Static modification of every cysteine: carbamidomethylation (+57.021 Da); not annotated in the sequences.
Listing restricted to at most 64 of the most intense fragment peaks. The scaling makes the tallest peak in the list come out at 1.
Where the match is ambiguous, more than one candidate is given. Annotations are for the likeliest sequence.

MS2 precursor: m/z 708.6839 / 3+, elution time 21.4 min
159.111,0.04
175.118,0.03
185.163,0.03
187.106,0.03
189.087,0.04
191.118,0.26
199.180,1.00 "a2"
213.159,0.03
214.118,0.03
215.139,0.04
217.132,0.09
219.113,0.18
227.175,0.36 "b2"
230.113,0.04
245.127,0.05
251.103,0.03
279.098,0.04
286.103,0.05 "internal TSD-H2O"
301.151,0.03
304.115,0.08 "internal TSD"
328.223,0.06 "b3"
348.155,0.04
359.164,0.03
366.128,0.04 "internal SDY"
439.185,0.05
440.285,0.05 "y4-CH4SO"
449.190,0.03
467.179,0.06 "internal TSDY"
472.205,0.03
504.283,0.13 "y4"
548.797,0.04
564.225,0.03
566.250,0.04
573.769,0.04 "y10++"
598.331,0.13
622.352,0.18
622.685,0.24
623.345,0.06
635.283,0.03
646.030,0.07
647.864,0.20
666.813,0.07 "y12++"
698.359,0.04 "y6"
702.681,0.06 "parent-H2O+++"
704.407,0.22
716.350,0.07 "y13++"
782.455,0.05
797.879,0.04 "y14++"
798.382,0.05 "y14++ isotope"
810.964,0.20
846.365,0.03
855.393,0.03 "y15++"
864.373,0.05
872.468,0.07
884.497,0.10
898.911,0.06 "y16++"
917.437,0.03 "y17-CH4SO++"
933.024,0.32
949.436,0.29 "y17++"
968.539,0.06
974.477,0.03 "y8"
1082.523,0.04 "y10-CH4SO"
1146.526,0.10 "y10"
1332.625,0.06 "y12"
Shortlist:
1) LITSDYVSVGDFEGHPM(+15.99)LK | 99%
Chemical formula: C95H146N22O31S
Explained intensity: 46%
Species: Akkermansia muciniphila
Neutral mass: 2123.030 Da

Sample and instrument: The sample is from Akkermansia muciniphila ATCC BAA-835. Conditions of this sample: strain: ATCC BAA-835; material: whole cells. The enzyme used for digestion was trypsin.